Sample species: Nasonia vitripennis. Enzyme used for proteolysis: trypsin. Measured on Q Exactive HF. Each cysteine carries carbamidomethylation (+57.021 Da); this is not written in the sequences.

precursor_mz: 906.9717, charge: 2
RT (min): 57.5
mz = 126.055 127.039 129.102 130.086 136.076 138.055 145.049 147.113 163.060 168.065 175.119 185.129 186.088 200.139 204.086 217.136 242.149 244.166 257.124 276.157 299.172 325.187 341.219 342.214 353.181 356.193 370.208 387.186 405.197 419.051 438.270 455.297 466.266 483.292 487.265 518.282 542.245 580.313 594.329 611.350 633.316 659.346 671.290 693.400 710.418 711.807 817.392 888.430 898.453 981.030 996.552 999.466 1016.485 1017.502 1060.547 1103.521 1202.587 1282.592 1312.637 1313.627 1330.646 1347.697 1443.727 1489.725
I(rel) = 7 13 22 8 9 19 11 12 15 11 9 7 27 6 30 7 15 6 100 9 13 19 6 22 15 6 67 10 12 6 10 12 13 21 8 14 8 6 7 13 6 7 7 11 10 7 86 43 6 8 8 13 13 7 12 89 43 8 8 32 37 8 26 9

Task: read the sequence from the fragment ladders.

The precursor, m/z 906.9717 with charge state 2+, has neutral mass 1811.929 Da.

Reading the y ions from the C-terminus, with water plus a proton (19.018) as the start:
y1 147.113: +128.095 = K
y2 276.157: +129.044 = E
y3 405.197: +129.040 = E
y4 518.282: +113.085 = L/I
y(n) 817.392: +299.110 = a stretch that the mass alone does not identify
y(n) 888.430: +71.038 = A
y(n) 1016.485: +128.055 = Q
y(n) 1103.521: +87.036 = S
y(n) 1202.587: +99.066 = V
y(n) 1330.646: +128.059 = Q
y(n) 1443.727: +113.081 = L/I
Delta (MH+ - last y): 369.21 = a stretch that the mass alone does not identify

b series read N-terminus first; origin at a proton (1.007):
b2 186.088: +185.081 = a gap that fits A + N, or G + Q (order open)
b3 257.124: +71.036 = A
b4 370.208: +113.084 = L/I
b5 483.292: +113.084 = L/I
b6 611.350: +128.058 = Q
b7 710.418: +99.068 = V
b(n) 996.552: +286.134 = a stretch that the mass alone does not identify

Partial sequence: [185.081]ALLQVSQA[299.110]LEEK. L = Leu or Ile.

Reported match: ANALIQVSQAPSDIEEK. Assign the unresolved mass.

185.081: AN, 185.080 by calculation
299.110: PSD, 299.112 by calculation
Whole peptide: calculated 1811.927 Da, measured 1811.929.

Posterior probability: 99%
Annotated peaks: 147.113: y1, 276.157: y2, 405.197: y3, 518.282: y4, 817.392: y7, 888.430: y8, 1016.485: y9, 1103.521: y10, 1202.587: y11, 1330.646: y12, 1443.727: y13, 186.088: b2, 257.124: b3, 370.208: b4, 483.292: b5, 611.350: b6, 710.418: b7, 996.552: b10, 129.102: y1-H2O, 130.086: y1-NH3, 387.186: y3-H2O, 999.466: y9-NH3, 1312.637: y12-H2O, 1313.627: y12-NH3, 353.181: b4-NH3, 466.266: b5-NH3, 594.329: b6-NH3, 342.214: a4, 455.297: a5, 898.453: precursor-NH3++, 185.129: internal-AL, 242.149: internal-IQ, 299.172: internal-NAL, 341.219: internal-IQV, 542.245: internal-PSDIE, 671.290: internal-PSDIEE